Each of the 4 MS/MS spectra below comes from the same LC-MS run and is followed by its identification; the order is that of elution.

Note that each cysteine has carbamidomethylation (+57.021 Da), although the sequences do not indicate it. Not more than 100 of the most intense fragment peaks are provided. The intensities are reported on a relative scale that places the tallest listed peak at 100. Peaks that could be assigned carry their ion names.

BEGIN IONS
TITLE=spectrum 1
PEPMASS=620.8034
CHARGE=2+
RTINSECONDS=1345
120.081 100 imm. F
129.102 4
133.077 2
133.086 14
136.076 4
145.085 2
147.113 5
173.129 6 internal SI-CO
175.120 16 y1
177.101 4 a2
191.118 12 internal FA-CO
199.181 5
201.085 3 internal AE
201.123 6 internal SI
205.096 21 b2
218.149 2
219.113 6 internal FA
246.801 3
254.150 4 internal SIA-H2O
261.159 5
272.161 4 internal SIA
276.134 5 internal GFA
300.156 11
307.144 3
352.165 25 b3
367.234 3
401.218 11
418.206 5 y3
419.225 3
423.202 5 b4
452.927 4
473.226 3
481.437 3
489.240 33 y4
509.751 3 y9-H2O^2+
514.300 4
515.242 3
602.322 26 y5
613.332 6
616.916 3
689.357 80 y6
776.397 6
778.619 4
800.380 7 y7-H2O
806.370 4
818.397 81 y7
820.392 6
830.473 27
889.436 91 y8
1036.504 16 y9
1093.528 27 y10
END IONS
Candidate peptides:
- FGFAESIANQ[Deamidated]R - 0.85
- FGFAESIAN[Deamidated]QR - 0.10
Same sequence; the site is what is uncertain.
Protein match: Exosome complex component RRP45 (EXOSC9, Q06265)
Organism: Homo sapiens
Observed mass: 1239.592 Da

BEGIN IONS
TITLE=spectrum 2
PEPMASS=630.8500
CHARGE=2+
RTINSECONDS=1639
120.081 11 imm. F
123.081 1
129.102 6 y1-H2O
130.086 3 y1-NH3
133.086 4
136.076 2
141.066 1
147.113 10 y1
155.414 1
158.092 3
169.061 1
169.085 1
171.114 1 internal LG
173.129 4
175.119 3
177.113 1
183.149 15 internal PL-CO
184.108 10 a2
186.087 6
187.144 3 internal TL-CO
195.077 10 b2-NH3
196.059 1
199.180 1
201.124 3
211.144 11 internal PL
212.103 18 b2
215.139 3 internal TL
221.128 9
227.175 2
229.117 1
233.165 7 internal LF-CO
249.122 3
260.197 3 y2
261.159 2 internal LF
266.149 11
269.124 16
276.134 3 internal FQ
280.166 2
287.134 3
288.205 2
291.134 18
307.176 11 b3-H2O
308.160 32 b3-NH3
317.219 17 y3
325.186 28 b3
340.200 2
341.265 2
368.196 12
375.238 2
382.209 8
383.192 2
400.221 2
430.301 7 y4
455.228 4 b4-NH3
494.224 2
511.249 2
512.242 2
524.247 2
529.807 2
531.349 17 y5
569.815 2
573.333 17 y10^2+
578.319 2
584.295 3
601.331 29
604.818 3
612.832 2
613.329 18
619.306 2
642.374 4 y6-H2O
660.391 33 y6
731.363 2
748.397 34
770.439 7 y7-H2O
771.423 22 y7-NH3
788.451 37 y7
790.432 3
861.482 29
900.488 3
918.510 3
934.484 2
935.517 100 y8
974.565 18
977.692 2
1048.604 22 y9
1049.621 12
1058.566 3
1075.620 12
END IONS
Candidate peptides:
- NPLFQETLGLK as its M+1 isotope - 0.90
Protein match: Mitochondrial ribosome-associated GTPase 1 (MTG1, Q9BT17)
Organism: Homo sapiens
Observed mass: 1259.685 Da (M+1 peak)

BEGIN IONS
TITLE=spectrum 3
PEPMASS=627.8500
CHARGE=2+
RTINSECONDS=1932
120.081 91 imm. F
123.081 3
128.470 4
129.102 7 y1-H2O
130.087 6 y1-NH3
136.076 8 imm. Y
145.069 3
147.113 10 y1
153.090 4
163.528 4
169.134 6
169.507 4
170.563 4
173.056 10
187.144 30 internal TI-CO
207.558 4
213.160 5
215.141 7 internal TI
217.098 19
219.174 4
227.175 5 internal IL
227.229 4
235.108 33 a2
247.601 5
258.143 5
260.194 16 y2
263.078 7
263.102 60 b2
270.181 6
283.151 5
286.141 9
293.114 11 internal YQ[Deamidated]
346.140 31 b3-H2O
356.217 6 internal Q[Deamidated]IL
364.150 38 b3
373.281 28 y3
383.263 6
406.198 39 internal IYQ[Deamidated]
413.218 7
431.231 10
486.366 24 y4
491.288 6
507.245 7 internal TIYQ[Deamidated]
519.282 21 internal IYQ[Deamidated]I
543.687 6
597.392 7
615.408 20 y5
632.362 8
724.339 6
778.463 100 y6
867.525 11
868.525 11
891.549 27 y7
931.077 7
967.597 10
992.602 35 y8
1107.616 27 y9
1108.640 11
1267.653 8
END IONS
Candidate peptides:
- FDTIYQ[Deamidated]ILLK - 0.99
Protein match: E3 ubiquitin/ISG15 ligase TRIM25 (TRIM25, Q14258)
Organism: Homo sapiens
Observed mass: 1253.685 Da

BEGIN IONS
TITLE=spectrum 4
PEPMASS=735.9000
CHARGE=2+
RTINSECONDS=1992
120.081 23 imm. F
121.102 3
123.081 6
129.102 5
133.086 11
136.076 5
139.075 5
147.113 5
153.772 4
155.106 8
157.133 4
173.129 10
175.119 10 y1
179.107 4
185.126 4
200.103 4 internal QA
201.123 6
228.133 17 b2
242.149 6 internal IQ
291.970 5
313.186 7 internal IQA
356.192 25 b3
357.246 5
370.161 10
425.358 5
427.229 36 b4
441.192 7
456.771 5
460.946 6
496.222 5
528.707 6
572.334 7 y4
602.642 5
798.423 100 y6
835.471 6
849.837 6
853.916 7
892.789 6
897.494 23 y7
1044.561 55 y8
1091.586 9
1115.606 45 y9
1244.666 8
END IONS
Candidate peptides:
- [Carbamyl]-AIQAFVPEIFHR - 0.99
Protein match: DNA topoisomerase 3-alpha (TOP3A, Q13472)
Organism: Homo sapiens
Observed mass: 1469.785 Da

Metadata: Sample origin: Homo sapiens. Conditions of this sample: run type: fraction series; strain: HEK293; material: cells; fraction: 13. Digestion enzyme: trypsin. The fragments were produced by HCD.